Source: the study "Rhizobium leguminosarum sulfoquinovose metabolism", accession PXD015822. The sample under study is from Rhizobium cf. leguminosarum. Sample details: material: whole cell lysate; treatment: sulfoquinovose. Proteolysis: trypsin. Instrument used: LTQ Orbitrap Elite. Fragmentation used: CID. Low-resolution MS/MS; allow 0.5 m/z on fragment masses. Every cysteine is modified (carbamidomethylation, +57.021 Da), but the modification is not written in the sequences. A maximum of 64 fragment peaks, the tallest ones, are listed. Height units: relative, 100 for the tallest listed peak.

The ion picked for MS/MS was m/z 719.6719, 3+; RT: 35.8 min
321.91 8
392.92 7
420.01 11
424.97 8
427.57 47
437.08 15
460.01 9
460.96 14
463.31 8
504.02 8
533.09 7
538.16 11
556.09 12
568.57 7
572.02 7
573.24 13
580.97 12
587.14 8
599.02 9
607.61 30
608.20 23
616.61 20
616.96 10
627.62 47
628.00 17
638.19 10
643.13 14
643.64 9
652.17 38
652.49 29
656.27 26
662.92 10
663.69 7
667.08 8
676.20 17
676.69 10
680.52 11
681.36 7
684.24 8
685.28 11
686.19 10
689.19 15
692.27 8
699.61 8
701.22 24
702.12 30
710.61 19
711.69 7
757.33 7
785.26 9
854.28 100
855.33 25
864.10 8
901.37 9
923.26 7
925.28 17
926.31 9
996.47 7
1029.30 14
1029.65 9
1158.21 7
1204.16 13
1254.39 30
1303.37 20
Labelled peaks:
| m/z | ion |
|---|---|
| 757.33 | y7 |
| 854.28 | y8 +P |
| 427.57 | y8++ |
| 925.28 | y9 +A |
| 463.31 | y9++ |
| 996.47 | y10 +A |
| 573.24 | b5 |
| 580.97 | b11++ |
| 616.61 | b12++ +A |
| 1303.37 | b13 +A |
| 652.17 | b13++ |
| 785.26 | b16++ +PPA |
| 864.10 | b18++ +AS |
| 556.09 | b5-NH3 |
| 607.61 | b12-H2O++ |
| 643.13 | y6-NH3 or b13-H2O++ |
| 855.33 | y8 iso1 |
| 926.31 | y9 iso1 |
Putative peptide: RDDDAVAADMTAAPPAASQQR - 0.90
Molecular formula: C86H141N29O34S; Error: +1.0 ppm; Intensity explained: 40%; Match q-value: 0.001; Observed mass: 2155.994 Da